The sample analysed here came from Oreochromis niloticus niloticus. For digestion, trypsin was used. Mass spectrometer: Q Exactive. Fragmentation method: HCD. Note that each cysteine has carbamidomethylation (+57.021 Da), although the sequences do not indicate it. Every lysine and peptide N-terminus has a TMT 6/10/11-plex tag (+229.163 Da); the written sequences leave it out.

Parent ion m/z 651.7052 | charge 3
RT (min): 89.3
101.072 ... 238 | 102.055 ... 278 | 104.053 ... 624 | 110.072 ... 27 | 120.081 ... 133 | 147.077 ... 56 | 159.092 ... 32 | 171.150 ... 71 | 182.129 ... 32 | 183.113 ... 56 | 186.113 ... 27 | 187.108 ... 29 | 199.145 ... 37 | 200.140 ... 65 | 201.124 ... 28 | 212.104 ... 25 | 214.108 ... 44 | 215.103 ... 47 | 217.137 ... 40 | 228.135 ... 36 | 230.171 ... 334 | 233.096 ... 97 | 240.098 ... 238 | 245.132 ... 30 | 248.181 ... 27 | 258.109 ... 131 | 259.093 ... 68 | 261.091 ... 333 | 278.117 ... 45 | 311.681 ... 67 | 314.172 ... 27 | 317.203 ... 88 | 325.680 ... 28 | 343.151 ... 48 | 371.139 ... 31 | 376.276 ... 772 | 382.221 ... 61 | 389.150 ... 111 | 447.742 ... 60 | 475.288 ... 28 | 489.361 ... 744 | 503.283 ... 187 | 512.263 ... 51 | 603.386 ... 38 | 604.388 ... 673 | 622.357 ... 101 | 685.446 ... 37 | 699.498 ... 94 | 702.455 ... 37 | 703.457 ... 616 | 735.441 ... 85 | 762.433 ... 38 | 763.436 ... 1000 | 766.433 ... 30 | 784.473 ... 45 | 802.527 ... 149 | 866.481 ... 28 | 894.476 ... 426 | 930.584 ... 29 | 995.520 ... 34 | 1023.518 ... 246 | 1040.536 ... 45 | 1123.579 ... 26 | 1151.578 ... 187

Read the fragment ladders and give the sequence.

Precursor neutral mass is 1952.094 Da (m/z 651.7052, charge state 3+).

y ions, from the C-terminus, starting at water plus a proton (19.018):
y1 376.276: +357.258 = K(+229.16)
y2 489.361: +113.085 = L/I
y3 604.388: +115.027 = D
y4 703.457: +99.069 = V
y5 802.527: +99.070 = V
y6 930.584: +128.057 = Q
From the last y ion up to MH+: 1022.52 = an unresolved gap

The b series is read from the N-terminus and starts from a proton (1.007):
b1 317.203: +316.196 = S with the terminal +229.16
b2 503.283: +186.080 = W
b4 763.436: +260.153 = perhaps F + L/I (order unknown)
b5 894.476: +131.040 = M
b6 1023.518: +129.042 = E
b7 1151.578: +128.060 = Q

Together the steps give SW[260.153 Da]MEQVVDLK, with each open stretch written as its mass. L = Leu or Ile.

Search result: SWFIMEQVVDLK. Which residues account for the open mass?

- FI: calculated 260.152, observed 260.153
The whole peptide comes to 1952.085 Da, against 1952.094 measured.

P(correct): 0.99
Explained peaks: immonium Q (101.072), immonium E (102.055), immonium M (104.053), immonium F (120.081), immonium W (159.092), internal VV-CO (171.150), internal VD-CO (187.108), internal VV (199.145), internal QV-CO (200.140), internal VD (215.103), internal IM-CO (217.137), internal QV (228.135), cleaved tag (230.171), internal ME-CO (233.096), internal EQ-H2O (240.098), internal IM (245.132), internal EQ (258.109), internal ME (261.091), internal VVD (314.172), b1 (317.203), internal MEQ-H2O (371.139), y1 (376.276), internal MEQ (389.150), a2 (475.288), y2 (489.361), b2 (503.283), y3 (604.388), a3 (622.357), y4-H2O (685.446), y4 (703.457), a4 (735.441), b4 (763.436), y5 (802.527), a5 (866.481), b5 (894.476), y6 (930.584), a6 (995.520), b6 (1023.518), a7 (1123.579), b7 (1151.578)